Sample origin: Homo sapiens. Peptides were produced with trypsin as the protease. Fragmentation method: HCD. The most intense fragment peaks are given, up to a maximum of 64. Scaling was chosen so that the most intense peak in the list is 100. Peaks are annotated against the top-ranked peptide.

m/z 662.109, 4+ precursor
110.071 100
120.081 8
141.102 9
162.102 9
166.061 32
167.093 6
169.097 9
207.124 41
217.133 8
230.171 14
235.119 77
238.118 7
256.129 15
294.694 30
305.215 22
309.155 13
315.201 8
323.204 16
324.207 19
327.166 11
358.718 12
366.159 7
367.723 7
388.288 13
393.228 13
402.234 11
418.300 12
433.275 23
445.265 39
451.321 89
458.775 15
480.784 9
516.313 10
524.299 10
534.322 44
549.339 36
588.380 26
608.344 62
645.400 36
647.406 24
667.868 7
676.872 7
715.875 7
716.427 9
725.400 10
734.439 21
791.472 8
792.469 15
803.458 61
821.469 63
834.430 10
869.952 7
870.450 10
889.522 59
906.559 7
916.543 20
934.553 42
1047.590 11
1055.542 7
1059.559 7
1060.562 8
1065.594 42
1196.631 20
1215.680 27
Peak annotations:
110.071  immonium H
120.081  immonium F
141.102  PA-CO internal
169.097  PA internal
207.124  PH-CO internal
235.119  PH internal
238.118  PAS-H2O internal
256.129  PAS internal
294.694  y2^2
305.215  cleaved tag
323.204  y3^2
327.166  PASA internal
366.159  MPH internal
433.275  b1
445.265  y5^2
451.321  y1
480.784  y6^2
516.313  b2-H2O
524.299  y7^2
534.322  b2
588.380  y2
608.344  y9^2
645.400  y3
647.406  b3
667.868  y10-H2O^2
676.872  y10^2
715.875  b10^2
716.427  b4-H2O
725.400  y11^2
734.439  b4
792.469  y4
803.458  b5-H2O
821.469  b5
834.430  b13-H2O^2
869.952  b14-H2O^2
870.450  b14-NH3^2
889.522  y5
906.559  a6
916.543  b6-H2O
934.553  b6
1047.590  y7
1065.594  b7
1196.631  b8
1215.680  y9
Putative IDs:
- (tmtpro)-QTLSSIMMPHPASAPFGHK(tmtpro): 0.99
PTMs: a TMTpro tag on the N-terminus and a TMTpro tag on K19 | Elemental formula: C106[13C]14H191N27[15N]4O31S2 | Calculated monoisotopic mass: 2644.4115 Da | Bond coverage: 17 of 18 | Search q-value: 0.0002 | Source protein: Mediator of RNA polymerase II transcription subunit 17 (MED17, Q9NVC6) | Taxon: Homo sapiens | Precursor neutral mass: 2644.407 Da | Order taken from the database: P11-A12